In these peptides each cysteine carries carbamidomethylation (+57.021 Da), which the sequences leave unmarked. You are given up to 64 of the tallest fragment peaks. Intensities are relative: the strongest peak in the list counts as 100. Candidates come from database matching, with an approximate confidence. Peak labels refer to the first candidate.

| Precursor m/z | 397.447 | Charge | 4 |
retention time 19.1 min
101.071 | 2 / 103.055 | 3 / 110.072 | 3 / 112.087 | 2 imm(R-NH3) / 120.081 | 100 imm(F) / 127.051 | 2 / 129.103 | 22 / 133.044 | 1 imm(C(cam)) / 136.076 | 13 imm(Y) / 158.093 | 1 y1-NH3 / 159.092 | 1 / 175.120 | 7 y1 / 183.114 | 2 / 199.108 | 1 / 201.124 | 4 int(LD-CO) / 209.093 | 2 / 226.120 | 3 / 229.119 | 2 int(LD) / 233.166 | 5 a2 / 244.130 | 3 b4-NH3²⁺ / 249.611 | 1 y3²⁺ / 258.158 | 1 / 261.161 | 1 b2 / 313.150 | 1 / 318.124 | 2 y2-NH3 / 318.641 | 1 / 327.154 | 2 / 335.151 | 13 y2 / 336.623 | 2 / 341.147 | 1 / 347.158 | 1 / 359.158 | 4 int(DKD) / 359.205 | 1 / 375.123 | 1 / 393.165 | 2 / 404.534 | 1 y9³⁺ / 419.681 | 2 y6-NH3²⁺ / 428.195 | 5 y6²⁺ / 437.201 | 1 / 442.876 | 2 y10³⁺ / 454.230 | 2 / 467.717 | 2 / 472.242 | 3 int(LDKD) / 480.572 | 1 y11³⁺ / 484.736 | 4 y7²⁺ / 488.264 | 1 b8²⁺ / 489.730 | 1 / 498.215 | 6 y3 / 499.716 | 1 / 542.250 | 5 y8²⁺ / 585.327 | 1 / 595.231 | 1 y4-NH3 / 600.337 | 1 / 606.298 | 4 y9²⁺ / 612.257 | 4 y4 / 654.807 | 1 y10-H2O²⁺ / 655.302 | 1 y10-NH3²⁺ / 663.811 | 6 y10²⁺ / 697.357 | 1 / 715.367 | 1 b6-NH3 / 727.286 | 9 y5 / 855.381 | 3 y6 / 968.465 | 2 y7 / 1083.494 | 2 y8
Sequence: FLDKDLKDNYCR
Assignment confidence: 0.99
Competing matches: nothing close
Modified residues: only the fixed ones
Calculated mass: 1585.7559 Da
Explained intensity: 77%
Cleavages seen: 11 of 11
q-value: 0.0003
From protein: Hepatocyte growth factor-like protein (Mst1, P26928)
Residues: 230-241
Organism: Mus musculus
Measured neutral mass: 1585.759 Da

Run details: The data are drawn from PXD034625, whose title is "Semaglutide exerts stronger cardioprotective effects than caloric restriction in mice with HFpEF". The sample was prepared from Mus musculus. Peptides were generated by digestion with trypsin. Precursor fragmentation: HCD.